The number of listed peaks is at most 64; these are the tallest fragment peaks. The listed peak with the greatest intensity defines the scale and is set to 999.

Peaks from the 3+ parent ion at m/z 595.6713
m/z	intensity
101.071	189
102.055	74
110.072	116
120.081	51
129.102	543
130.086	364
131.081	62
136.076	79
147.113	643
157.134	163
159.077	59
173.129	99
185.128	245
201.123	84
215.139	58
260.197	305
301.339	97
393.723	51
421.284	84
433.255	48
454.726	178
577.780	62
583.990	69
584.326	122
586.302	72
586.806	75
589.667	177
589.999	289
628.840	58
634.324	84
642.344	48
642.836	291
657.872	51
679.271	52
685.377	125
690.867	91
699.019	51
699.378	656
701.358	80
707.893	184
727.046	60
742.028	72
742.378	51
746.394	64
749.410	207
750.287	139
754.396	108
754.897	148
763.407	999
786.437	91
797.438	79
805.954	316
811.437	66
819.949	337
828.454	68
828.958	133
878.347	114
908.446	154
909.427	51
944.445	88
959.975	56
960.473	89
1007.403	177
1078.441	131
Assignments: 101.07 [a1], 102.06 [immonium E], 129.10 [y1-H2O], 130.09 [y1-NH3], 147.11 [y1], 157.13 [internal-AI-CO], 173.13 [internal-VT-CO], 185.13 [internal-AI], 201.12 [internal-VT], 260.20 [y2], 421.28 [y7++], 577.78 [b10-NH3++], 589.67 [parent-H2O+++], 590.00 [parent-NH3+++], 634.32 [b11-NH3++], 642.84 [b11++], 657.87 [y11++], 690.87 [b12-NH3++], 699.38 [b12++], 701.36 [b6], 754.40 [b13-H2O++], 754.90 [b13-NH3++], 763.41 [b13++], 811.44 [b14-NH3++], 819.95 [b14++], 944.45 [b8]
Peptide: QSRVTEQDRAILQLK
Probability correct: 0.99
PTMs: none | Calculated monoisotopic mass: 1783.9904 Da | Share of listed intensity explained: 63% | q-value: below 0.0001 | Protein: Charged multivesicular body protein 6 (Chmp6, P0C0A3) | Taxon: Mus musculus

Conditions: Source organism: Mus musculus. The sample: strain: C57BL/10J; extract: SDS lysate, MED FASP LysC and trypsin digest. Cleaved with trypsin. Instrument: Q Exactive HF; fragmentation: HCD.